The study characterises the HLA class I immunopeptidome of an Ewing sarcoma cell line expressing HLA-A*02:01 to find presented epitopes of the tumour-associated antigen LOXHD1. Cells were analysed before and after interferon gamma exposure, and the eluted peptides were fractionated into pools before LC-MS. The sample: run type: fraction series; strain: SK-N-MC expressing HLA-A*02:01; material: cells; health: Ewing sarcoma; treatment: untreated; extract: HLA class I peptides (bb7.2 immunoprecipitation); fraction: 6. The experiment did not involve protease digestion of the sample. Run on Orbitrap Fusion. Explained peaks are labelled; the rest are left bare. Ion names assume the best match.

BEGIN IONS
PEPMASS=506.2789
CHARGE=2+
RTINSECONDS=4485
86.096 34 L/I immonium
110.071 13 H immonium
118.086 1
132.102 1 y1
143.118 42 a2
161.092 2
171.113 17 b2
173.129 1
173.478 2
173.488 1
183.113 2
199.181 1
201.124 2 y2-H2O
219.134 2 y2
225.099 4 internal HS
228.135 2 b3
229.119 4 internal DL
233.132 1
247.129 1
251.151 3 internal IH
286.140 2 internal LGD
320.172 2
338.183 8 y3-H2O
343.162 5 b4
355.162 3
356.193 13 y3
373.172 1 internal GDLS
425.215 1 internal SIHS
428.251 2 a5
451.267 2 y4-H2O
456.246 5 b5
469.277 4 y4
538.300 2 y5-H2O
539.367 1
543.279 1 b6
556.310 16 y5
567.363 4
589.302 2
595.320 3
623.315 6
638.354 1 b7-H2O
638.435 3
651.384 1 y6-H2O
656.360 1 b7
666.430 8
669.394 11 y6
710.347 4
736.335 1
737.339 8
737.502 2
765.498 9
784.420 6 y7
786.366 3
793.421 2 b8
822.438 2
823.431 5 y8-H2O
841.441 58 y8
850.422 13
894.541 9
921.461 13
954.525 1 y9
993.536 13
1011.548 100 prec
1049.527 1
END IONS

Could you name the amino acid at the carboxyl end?
Leucine or isoleucine, L/I.

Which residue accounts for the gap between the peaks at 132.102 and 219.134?
The gap is 87.032, which matches serine (S), residue mass 87.032.

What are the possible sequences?
GLGDLSIHSL
Assignment confidence: 0.99

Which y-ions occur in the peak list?
y1, y2, y3, y4, y5, y6, y7, y8 and y9.

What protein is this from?
Transcription factor AP-2-alpha (TFAP2A, P05549), residues 143 to 152.